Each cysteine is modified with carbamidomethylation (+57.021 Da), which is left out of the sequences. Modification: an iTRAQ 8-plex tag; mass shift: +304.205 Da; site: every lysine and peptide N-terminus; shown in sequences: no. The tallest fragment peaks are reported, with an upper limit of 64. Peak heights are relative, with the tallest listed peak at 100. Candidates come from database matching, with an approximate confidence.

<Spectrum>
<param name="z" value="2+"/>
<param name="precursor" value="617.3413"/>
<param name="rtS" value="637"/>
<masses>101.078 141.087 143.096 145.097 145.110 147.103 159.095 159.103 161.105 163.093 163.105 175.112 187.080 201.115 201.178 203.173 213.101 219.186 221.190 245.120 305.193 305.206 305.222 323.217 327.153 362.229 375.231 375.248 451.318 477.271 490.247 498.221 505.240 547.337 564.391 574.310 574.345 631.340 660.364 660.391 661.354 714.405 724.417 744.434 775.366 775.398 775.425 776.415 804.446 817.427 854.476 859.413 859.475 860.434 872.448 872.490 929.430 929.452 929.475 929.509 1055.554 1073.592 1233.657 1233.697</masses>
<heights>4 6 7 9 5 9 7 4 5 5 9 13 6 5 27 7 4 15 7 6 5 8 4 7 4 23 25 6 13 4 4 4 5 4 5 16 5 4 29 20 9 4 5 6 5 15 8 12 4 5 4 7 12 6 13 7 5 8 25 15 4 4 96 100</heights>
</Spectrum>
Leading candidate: GPN(deam)GLDLSR, probability 99%
Elemental formula: C45[13C]7H88N15[15N]O18; Monoisotopic mass: 1232.6668 Da; Mass error: +1.0 ppm; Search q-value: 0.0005; Stretches of unproven order: L7-R9
Assignments: 660.364 is y6; 375.231 is y3; 362.229 is b1; 574.310 is b3; 775.398 is y7; 872.448 is y8; 245.120 is y2-NH3; 744.434 is b5; 631.340 is b4

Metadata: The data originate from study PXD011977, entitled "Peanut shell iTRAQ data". Sample species: Arachis hypogaea. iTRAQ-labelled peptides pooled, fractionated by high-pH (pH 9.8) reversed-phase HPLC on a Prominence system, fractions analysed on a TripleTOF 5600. Sample conditions: run type: fraction series; material: shell; extract: high-pH reversed-phase peptide fraction; itraq channels: mixed treatment conditions. The peptides result from digestion with trypsin. The spectra were recorded on TripleTOF 5600.